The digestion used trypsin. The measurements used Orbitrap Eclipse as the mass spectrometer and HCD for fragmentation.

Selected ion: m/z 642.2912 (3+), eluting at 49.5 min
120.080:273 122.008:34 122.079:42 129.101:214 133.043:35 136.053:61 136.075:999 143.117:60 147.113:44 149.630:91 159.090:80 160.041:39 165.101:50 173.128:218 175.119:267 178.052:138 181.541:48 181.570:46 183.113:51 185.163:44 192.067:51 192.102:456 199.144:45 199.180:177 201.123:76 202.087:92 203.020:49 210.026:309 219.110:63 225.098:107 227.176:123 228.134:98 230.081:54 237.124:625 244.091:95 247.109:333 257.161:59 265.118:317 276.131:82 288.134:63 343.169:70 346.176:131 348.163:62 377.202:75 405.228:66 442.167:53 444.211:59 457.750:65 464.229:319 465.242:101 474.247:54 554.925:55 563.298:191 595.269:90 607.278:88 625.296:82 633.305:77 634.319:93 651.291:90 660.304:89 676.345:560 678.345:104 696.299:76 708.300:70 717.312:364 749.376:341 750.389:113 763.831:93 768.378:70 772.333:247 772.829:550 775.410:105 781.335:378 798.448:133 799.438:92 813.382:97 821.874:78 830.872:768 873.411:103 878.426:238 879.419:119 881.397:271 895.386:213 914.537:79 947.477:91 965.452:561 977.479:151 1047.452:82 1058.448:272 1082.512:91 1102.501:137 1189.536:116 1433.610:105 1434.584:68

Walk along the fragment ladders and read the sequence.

Since the precursor at m/z 642.2912 has charge 3+, its neutral mass is 1923.852 Da.

y series, C-terminal residue first, counted from water plus a proton (19.018):
y1 175.119: +156.101 = R
y3 377.202: +202.083 = a gap that fits A + M, or T + T (order open)
y4 464.229: +87.027 = S
y5 563.298: +99.069 = V
y6 749.376: +186.078 = W
y7 878.426: +129.050 = E
y8 965.452: +87.026 = S
y9 1102.501: +137.049 = H
y10 1189.536: +87.035 = S
y12 1433.610: +244.074 = a gap that fits D + E, or M(+15.99) + P (order open)
What is left from the last y ion to MH+: 491.25 = a gap, left open

b series (read from the N-terminus; start 1.007, a proton):
b2 265.118: +264.111 = a gap that fits T + Y (order open)
b? 607.278: +342.160 = a gap, left open
b? 1047.452: +440.174 = a gap, left open

From b 265.118, y 1433.610 and the neutral mass: 227.14 = a gap that fits A + R, or L/I + N, or Q + V (order open)
From b 607.278, y 1433.610 and the neutral mass: 115.02 = D
From b 607.278, y 1189.536 and the neutral mass: 129.05 = E

Result: (264.111 Da)(227.14 Da)DESHSEWVS(202.083 Da)R, incomplete where a mass is shown.

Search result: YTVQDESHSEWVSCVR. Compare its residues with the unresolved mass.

Gap 264.111 -> YT (264.111)
Gap 227.14 -> VQ (227.127)
Gap 202.083 -> CV (202.078)
The whole peptide comes to 1923.842 Da, against 1923.852 measured.

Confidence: near certain, 99%
Assigned peaks: Y immonium (136.075), W immonium (159.090), internal TV-CO (173.128), y1+ (175.119), internal TV-H2O (183.113), internal TV (201.123), internal SH (225.098), internal VQ (228.134), a2+ (237.124), internal QD (244.091), b2-H2O+ (247.109), y2-NH3+ (257.161), b2+ (265.118), b3-H2O+ (346.176), y3+ (377.202), internal TVQD (444.211), y4+ (464.229), y5+ (563.298), y10++ (595.269), b5+ (607.278), y11-NH3++ (651.291), y12-H2O++ (708.300), y12++ (717.312), y6+ (749.376), y13-H2O++ (772.333), y13-NH3++ (772.829), y13++ (781.335), y14-H2O++ (821.874), y14++ (830.872), y7+ (878.426), y15++ (881.397), y8+ (965.452), b9+ (1047.452), y9+ (1102.501), y10+ (1189.536), y12+ (1433.610)